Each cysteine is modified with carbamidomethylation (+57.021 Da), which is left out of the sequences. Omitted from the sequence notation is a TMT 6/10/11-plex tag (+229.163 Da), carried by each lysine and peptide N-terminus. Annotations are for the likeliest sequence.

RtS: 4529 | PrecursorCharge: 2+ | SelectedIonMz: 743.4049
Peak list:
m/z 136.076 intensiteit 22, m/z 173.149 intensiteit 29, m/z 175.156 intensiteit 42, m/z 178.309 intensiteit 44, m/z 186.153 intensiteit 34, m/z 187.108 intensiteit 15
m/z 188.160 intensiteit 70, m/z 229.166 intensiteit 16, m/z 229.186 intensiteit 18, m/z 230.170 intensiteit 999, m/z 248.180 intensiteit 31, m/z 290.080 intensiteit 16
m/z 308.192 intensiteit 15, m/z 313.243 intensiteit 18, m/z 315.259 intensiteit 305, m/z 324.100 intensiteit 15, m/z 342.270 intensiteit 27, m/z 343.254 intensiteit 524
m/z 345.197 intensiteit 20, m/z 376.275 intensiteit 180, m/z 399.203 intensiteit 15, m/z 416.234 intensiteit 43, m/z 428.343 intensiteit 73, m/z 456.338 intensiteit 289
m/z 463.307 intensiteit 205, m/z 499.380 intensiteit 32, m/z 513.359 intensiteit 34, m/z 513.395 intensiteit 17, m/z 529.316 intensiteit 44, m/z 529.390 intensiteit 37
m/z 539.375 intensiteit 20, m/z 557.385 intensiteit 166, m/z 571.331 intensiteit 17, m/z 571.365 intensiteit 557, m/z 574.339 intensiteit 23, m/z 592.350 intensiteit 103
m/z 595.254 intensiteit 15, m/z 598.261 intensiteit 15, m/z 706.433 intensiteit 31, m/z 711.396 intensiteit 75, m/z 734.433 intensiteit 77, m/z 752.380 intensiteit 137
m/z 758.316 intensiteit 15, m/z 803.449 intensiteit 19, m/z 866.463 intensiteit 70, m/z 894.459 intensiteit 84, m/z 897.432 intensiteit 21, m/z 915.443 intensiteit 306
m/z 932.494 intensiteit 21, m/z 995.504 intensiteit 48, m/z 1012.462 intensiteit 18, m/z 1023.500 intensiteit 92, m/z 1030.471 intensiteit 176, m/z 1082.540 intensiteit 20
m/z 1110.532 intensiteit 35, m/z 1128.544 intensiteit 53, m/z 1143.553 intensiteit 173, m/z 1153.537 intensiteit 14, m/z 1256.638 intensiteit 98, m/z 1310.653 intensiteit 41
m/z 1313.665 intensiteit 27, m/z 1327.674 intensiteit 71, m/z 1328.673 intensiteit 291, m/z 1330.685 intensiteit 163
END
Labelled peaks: Y immonium at 136.08, tag ion at 230.17, int CE at 290.08, a1 at 315.26, int YC at 324.10, b1 at 343.25, y1 at 376.28, a2 at 428.34, b2 at 456.34, y2 at 463.31, b3 at 571.37, y3-18 at 574.34, y3 at 592.35, a4 at 706.43, b4 at 734.43, y4 at 752.38, a5 at 866.46, b5 at 894.46, y5-18 at 897.43, y5 at 915.44, a6 at 995.50, y6-18 at 1012.46, b6 at 1023.50, y6 at 1030.47, a7 at 1082.54, b7 at 1110.53, y7 at 1143.55
Potential peptides: {"LLDYCESK": "high, 99%"}
Modified residues: only the fixed ones | Calculated monoisotopic mass: 1484.7951 Da | Mass error: +0.1 ppm | Intensity explained: 73% | Cleavages seen: 7 of 7 | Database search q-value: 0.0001 | Stretches of unproven order: none

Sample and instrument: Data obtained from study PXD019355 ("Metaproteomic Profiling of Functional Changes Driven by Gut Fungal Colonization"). The sample under study is from Mus musculus. Sample conditions: material: jejunal tissue. Peptides were generated by digestion with trypsin. Instrument used: Orbitrap Fusion Lumos. Fragmentation used: HCD.